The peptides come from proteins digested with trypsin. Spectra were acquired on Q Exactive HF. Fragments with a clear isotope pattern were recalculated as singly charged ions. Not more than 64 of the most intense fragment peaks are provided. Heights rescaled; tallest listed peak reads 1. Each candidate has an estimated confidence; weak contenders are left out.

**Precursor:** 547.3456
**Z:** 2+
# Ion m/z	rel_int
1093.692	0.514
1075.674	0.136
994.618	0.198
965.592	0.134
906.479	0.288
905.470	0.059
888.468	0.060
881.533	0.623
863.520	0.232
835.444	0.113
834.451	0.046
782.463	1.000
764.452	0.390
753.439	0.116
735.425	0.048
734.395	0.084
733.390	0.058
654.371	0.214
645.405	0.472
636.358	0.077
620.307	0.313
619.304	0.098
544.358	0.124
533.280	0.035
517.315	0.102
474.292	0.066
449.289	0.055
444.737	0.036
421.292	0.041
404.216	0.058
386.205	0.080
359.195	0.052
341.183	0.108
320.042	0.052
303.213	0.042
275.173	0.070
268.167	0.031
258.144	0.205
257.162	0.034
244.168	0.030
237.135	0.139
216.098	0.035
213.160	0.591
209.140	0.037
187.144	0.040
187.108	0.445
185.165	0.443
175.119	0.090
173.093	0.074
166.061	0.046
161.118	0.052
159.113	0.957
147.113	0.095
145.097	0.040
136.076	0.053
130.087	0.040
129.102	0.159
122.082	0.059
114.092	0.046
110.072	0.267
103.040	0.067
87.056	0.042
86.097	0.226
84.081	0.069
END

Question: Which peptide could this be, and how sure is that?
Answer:
1. VLVHTQIRK [very strong]

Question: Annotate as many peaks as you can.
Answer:
* 84.081 = K-NH3 immonium
* 86.097 = L/I immonium
* 110.072 = H immonium
* 129.102 = y1-H2O
* 130.087 = y1-NH3
* 147.113 = y1
* 185.165 = a2
* 209.140 = int. VH-CO
* 213.160 = b2
* 237.135 = int. VH
* 303.213 = y2
* 421.292 = a4
* 449.289 = b4
* 474.292 = b8²⁺
* 544.358 = y4
* 645.405 = y5
* 764.452 = y6-H2O
* 782.463 = y6
* 863.520 = y7-H2O
* 881.533 = y7
* 994.618 = y8
* 1093.692 = precursor

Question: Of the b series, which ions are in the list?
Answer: b2, b4 and b8.